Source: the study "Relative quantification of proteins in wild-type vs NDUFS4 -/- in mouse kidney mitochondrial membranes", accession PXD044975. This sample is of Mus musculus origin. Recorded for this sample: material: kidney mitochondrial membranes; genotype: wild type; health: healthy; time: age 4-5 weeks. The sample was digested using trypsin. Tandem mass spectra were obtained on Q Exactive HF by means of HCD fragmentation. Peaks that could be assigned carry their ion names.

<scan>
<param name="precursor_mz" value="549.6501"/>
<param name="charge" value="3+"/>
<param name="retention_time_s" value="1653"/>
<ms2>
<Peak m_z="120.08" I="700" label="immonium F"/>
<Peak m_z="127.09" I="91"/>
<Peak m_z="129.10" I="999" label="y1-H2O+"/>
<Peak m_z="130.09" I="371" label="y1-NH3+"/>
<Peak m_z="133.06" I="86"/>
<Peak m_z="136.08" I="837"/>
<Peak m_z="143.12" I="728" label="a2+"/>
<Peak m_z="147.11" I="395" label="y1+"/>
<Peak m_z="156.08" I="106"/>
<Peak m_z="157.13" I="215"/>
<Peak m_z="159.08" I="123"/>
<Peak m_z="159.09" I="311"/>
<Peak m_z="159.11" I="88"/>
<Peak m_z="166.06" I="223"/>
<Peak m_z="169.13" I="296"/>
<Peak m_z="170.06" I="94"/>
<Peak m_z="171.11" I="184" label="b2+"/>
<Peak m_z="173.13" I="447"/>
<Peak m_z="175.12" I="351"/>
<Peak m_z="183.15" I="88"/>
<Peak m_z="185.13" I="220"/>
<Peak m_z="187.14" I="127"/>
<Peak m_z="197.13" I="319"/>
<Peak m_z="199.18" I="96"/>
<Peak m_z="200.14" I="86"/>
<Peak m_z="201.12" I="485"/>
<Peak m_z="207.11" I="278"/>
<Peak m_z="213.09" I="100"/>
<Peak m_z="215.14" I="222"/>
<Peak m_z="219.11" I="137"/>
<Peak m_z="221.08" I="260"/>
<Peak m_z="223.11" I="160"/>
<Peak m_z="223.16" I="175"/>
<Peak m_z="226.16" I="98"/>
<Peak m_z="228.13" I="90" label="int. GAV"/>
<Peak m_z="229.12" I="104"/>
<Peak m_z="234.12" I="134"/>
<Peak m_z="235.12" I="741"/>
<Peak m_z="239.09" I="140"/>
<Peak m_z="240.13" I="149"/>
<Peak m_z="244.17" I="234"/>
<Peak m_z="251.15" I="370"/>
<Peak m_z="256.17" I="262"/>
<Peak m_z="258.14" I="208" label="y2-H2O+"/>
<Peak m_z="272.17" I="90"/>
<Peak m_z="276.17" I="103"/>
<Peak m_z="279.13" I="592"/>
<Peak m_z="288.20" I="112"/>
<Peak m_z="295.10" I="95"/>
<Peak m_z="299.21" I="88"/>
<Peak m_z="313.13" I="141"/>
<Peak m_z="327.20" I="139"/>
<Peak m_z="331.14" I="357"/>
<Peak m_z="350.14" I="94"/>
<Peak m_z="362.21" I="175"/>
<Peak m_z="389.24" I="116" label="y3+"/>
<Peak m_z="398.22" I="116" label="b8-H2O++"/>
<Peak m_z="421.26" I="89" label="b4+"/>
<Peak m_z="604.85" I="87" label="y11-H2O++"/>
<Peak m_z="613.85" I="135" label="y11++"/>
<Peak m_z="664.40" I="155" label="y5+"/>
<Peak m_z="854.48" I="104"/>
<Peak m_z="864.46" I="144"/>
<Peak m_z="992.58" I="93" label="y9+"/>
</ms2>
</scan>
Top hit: GLIHPHTGAVFKLEK
P(correct): 0.85
Mods: none; Intensity explained: 30%; Bond coverage: 6 of 14; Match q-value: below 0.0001; Organism: Mus musculus; Measured neutral mass: 1645.928 Da